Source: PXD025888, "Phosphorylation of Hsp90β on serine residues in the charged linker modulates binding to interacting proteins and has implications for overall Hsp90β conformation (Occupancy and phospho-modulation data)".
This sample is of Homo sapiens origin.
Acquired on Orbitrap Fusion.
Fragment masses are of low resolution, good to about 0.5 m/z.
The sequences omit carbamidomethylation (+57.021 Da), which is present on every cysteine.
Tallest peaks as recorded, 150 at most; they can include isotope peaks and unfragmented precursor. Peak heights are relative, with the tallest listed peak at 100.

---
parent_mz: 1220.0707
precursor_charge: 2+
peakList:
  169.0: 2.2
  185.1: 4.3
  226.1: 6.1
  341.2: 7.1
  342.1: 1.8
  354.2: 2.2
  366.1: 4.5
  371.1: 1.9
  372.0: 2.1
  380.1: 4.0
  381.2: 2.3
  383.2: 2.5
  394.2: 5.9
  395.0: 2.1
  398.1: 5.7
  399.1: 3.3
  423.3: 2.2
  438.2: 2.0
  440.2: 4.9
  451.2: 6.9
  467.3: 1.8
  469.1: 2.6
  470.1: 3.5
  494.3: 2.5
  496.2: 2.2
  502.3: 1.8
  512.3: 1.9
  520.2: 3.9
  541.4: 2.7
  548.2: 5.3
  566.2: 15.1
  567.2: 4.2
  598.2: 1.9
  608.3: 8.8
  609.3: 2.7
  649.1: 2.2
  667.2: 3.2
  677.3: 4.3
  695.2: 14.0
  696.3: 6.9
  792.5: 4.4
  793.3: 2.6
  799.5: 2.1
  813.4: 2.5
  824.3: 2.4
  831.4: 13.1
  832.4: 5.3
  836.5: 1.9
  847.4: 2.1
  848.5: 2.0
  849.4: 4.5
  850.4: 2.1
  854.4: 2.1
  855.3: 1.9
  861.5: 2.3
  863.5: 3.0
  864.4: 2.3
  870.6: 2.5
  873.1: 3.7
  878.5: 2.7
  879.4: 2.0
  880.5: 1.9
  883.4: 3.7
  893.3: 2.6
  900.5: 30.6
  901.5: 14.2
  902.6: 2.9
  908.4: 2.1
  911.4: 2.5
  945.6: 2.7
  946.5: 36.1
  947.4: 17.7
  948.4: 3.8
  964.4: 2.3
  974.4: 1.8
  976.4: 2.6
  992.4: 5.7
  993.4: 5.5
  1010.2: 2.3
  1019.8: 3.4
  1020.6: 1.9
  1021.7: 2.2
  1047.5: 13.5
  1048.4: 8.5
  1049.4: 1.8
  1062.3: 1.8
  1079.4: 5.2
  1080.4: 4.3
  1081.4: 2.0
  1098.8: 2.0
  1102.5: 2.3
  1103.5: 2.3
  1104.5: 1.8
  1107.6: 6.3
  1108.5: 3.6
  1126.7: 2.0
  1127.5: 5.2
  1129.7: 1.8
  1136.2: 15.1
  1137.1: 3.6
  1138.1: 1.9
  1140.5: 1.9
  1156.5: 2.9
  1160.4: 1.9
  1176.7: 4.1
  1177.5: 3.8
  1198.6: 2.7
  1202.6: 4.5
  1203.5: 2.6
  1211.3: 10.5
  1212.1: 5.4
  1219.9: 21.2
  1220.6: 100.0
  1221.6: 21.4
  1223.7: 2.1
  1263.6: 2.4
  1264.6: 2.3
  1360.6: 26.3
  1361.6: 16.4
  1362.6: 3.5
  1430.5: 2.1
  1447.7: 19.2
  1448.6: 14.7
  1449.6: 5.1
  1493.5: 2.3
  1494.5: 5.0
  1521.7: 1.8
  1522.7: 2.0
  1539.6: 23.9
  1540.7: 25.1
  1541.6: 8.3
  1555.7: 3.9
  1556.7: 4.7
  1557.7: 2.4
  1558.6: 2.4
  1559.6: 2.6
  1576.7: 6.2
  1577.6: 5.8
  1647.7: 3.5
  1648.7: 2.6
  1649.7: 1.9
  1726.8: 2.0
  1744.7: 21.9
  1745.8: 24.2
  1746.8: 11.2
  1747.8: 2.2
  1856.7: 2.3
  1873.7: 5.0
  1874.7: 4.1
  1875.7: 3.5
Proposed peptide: PAGPAGDEPAESPSETPGPSPAGPTR[+10.0083]
Confidence in the match: 0.99
Also possible: -
PTMs: a heavy SILAC label on R26
Error: +1.8 ppm
Backbone bonds with an ion: 18 of 25
Source protein: Opioid growth factor receptor (OGFR, Q9NZT2)
Organism: Homo sapiens
Measured neutral mass: 2438.127 Da
Fragment ions: 946.5 [y10], 1360.6 [y14], 1745.8 [y18 iso1], 1744.7 [y18], 1447.7 [y15], 947.4 [y10 iso1], 1361.6 [y14 iso1], 566.2 [b7], 1136.2 [y24²⁺], 1448.6 [y15 iso1], 695.2 [b8 or y7], 1047.5 [y11], 831.4 [y9-H2O], 1211.3 [prec-H2O²⁺], 608.3 [y6], 1048.4 [y11 iso1], 451.2 [b6], 1107.6 [y23²⁺], 1576.7 [y16], 226.1 [b3], 394.2 [b5], 1577.6 [y16 iso1], 992.4 [b11], 548.2 [b7-H2O], 1079.4 [b12], 1873.7 [y19], 440.2 [y4], 849.4 [y9], 1080.4 [b12 iso1], 185.1 [y1], 567.2 [b7 iso1], 1176.7 [y12], 1874.7 [y19 iso1], 1177.5 [y12 iso1], 873.1 [y18²⁺], 1647.7 [y17], 667.2 [a8], 863.5 [b10], 609.3 [y6 iso1], 1648.7 [y17 iso1], 383.2 [y3], 494.3 [y5-NH3], 1493.5 [b16], 964.4 [a11], 169.0 [b2], 395.0 [b5 iso1], 1430.5 [y15-NH3], 850.4 [y9 iso1], 974.4 [b11-H2O]